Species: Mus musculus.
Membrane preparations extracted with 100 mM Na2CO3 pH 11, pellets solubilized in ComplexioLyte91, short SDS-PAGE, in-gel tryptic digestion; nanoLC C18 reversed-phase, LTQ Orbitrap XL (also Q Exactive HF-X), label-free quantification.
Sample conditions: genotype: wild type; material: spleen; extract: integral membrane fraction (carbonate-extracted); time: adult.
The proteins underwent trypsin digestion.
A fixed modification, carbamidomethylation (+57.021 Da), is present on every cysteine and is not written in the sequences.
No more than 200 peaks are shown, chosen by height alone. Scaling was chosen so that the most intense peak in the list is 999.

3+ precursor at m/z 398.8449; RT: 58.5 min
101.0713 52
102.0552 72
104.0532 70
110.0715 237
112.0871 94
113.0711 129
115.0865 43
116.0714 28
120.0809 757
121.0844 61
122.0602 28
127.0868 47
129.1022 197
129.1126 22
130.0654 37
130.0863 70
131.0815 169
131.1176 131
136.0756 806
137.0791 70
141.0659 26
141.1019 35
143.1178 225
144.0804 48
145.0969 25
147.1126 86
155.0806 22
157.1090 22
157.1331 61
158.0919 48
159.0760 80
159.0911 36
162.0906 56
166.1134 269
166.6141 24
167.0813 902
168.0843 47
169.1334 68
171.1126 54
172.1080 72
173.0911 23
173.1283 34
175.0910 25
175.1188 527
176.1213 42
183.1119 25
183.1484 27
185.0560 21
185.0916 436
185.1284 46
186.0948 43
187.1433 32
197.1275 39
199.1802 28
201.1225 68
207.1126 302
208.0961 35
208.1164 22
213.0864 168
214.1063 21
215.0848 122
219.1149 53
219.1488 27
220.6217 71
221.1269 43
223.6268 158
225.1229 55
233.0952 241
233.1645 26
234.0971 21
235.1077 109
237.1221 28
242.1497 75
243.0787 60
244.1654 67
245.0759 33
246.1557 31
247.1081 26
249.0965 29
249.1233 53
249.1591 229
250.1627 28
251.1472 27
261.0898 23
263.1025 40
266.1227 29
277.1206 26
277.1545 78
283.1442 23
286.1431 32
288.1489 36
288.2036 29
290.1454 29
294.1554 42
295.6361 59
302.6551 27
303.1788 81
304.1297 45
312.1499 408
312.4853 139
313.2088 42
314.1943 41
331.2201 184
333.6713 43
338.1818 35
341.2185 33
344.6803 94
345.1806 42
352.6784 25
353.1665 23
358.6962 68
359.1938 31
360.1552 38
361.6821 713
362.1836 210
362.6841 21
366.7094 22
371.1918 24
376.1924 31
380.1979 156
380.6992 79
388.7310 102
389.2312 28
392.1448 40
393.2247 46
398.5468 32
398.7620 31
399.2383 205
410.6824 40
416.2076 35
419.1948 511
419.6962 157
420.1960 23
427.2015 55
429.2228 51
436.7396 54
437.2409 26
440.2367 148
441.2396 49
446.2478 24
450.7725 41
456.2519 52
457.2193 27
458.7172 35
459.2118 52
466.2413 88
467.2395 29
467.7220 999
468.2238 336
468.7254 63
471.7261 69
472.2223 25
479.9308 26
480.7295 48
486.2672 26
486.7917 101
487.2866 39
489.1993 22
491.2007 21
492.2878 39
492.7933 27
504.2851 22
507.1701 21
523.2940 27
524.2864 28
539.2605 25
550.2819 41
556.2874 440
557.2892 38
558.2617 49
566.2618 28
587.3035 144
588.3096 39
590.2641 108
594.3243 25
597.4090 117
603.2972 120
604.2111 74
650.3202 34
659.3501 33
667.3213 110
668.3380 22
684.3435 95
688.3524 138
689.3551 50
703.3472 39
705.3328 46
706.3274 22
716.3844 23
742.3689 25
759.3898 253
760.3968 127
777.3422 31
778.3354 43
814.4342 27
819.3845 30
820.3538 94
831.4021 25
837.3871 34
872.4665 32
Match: EMPDFEDRR (99%)
Intensity explained: 38% | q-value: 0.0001 | From protein: Dedicator of cytokinesis protein 2 (Dock2, Q8C3J5) | Position in protein: 1620-1628 | Observed mass: 1193.513 Da
Identified fragments: 467.72 is y7^2+; 120.08 is imm F; 361.68 is y5^2+; 175.12 is y1; 419.19 is y6^2+; 312.15 is y7^3+; 468.22 is y7^2+ 13C; 166.11 is y2^2+; 233.10 is a2; 362.18 is y5^2+ 13C; 331.22 is y2; 223.63 is y3^2+; 419.70 is y6^2+ 13C; 312.49 is y7^3+ 13C; 112.09 is imm R-NH3; 820.35 is y6-NH3; 102.06 is a1; 104.05 is imm M; 468.73 is y7^2+ 13C2; 121.08 is imm F 13C; 243.08 is b2-H2O; 459.21 is y7-NH3^2+; 429.22 is y3-NH3; 558.26 is y4-NH3; 158.09 is y1-NH3; 705.33 is y5-NH3; 176.12 is y1 13C; 313.21 is y2-H2O; 314.19 is y2-NH3; 392.14 is internal DFE; 410.68 is y6-NH3^2+; 360.16 is internal PDF; 288.15 is y4^2+; 458.72 is y7-H2O^2+; 837.39 is y6; 352.68 is y5-H2O^2+; 446.25 is y3; 166.61 is y2^2+ 13C; 420.20 is y6^2+ 13C2; 261.09 is b2; 353.17 is y5-NH3^2+; 157.11 is y1-H2O; 489.20 is internal PDFE; 129.11 is imm R; 507.17 is internal DFED; 362.68 is y5^2+ 13C2; 234.10 is a2 13C
Probably mixed in: GTYLATFHQR, charge 3, m/z 398.54; its peaks: 159.08 is b2; 303.18 is y2; 440.24 is y3; 587.30 is y4; 688.35 is y5; 759.39 is y6; 872.47 is y7